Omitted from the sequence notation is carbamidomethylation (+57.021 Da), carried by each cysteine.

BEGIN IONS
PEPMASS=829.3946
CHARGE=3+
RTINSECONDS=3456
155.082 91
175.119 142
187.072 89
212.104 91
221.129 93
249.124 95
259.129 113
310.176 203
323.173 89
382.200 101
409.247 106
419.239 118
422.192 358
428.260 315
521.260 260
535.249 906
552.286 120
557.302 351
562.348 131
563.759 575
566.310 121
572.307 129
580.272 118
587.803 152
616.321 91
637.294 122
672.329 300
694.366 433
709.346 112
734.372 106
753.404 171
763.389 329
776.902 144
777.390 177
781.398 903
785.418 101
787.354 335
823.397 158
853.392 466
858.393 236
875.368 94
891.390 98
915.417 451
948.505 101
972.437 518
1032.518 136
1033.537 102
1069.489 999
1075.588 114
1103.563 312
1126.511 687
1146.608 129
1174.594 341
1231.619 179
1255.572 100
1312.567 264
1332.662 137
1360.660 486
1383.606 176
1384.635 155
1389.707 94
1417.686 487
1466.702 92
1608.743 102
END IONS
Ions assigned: 155.082 [internal PG], 175.119 [y1], 187.072 [internal GE], 212.104 [internal GPG], 323.173 [internal PPGA], 382.200 [b6-H2O++], 419.239 [b3], 428.260 [y4], 535.249 [y11++], 552.286 [b10++], 557.302 [y5], 563.759 [y12++], 566.310 [b4], 587.803 [b11++], 616.321 [b12++], 672.329 [y6], 694.366 [b5], 709.346 [b14++], 753.404 [a6], 763.389 [b6-H2O], 781.398 [b6], 787.354 [y7], 823.397 [precursor-H2O+++], 853.392 [y19++], 858.393 [y8], 915.417 [y9], 972.437 [y10], 1032.518 [b9], 1069.489 [y11], 1103.563 [b10], 1126.511 [y12], 1146.608 [a11], 1174.594 [b11], 1231.619 [b12], 1312.567 [y14], 1332.662 [a13], 1360.660 [b13], 1383.606 [y15], 1417.686 [b14]
Top candidate: RVYFQSPPGAAGEGPGGADDEGPVR
Assignment confidence: 99%
Other possibilities: n/a
PTMs: none | Calculated monoisotopic mass: 2485.1622 Da | Precursor mass error: -0.1 ppm | Intensity explained: 79% | Cleavages seen: 18 of 24 | Protein: Protein phosphatase 1 regulatory subunit 14B (PPP1R14B, Q96C90) | Residues: 27-51 | Organism: Homo sapiens | Neutral mass: 2485.162 Da | Order not shown by the fragments: R1-Y3, P7-G9, G22-V24

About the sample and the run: The biological source of the sample is Homo sapiens. Sample details: strain: NB4; material: cells; medium: RPMI-1640; method: label-free nanoLC-MS/MS, Q Exactive, Top10 HCD. Fragmented by HCD.